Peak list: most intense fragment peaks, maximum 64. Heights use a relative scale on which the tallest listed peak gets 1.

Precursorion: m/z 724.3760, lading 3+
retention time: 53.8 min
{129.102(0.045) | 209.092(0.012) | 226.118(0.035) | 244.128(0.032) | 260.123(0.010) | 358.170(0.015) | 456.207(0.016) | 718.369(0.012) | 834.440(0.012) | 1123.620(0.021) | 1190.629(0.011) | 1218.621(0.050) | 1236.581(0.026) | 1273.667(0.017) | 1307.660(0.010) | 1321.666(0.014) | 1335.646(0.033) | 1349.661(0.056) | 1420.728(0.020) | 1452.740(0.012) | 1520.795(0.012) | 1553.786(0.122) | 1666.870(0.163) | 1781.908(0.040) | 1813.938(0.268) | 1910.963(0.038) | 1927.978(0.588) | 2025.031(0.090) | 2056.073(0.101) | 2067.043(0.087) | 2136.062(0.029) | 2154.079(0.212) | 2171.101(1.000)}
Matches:
1) DKNFITAEELRRELPPDQ (99%)
Mods: none
Formula: C94H151N27O32
Calculated mass: 2170.1018 Da
Mass error: +2.0 ppm
Explained intensity: 78%
Cleavages seen: 9 of 17
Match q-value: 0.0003
Order not shown by the fragments: A7-E9, L10-L14, P15-D17
Annotated peaks: 2171.101 precursor | 1927.978 y16 | 1813.938 y15 | 1666.870 y14 | 1553.786 y13 | 2056.073 y17 | 2025.031 b17 | 1910.963 y16-NH3 | 226.118 b2-H2O | 244.128 b2 | 1123.620 y9 | 456.207 y4 | 358.170 b3 | 1452.740 y12 | 718.369 precursor-H2O^3

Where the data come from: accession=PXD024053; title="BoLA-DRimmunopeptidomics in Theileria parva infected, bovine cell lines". The biological material was derived from Bos taurus. Sample preparation did not include digestion with a protease.